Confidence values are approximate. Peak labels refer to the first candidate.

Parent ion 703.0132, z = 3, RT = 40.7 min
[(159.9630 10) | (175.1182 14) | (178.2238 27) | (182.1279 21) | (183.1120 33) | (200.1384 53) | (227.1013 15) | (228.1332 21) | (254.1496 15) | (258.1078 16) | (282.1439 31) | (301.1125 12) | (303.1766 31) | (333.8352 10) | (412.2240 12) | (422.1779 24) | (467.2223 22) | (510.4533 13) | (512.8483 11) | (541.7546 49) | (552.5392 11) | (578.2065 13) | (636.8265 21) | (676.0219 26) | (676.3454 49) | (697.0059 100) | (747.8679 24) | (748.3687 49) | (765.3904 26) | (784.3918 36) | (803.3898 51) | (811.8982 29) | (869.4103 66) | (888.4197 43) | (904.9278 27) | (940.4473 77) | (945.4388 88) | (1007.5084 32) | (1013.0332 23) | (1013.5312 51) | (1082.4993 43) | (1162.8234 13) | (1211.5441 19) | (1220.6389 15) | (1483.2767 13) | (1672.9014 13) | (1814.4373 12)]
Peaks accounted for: 697.0059 (precursor-H2O+++), 945.4388 (y8), 940.4473 (y17++), 869.4103 (y15++), 200.1384 (a2), 803.3898 (y14-NH3++), 676.3454 (y5), 541.7546 (y9++), 888.4197 (y7), 1082.4993 (y9), 1007.5084 (b10-H2O), 303.1766 (y2), 282.1439 (b3-NH3), 811.8982 (y14++), 904.9278 (y16++), 765.3904 (b8-H2O), 747.8679 (y13++), 467.2223 (b5-H2O), 228.1332 (b2), 1211.5441 (y10), 258.1078 (internal EQ), 175.1182 (y1), 301.1125 (internal DQG)
Likeliest peptide: QVAADQGLLEHGPDLMEQR, confident, 99%
Formula: C88H143N27O31S
Calculated mass: 2106.0164 Da
Precursor mass error: +0.6 ppm
Matched intensity: 65%
Cleavages seen: 12 of 18
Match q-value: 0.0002
Residues the ladder does not order: Q1-V2, G7-L9, P13-D14, L15-E17

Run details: Sample origin: Mycolicibacterium smegmatis. The sample: material: cells; genotype: wild type (untagged); time: stationary phase (24 h); medium: Middlebrook 7H9 with 0.2% glycerol and 0.05% Tween 80; extract: anti-FLAG immunoprecipitation eluate. Proteins were cut into peptides with trypsin. Setup: Orbitrap Fusion Lumos, HCD.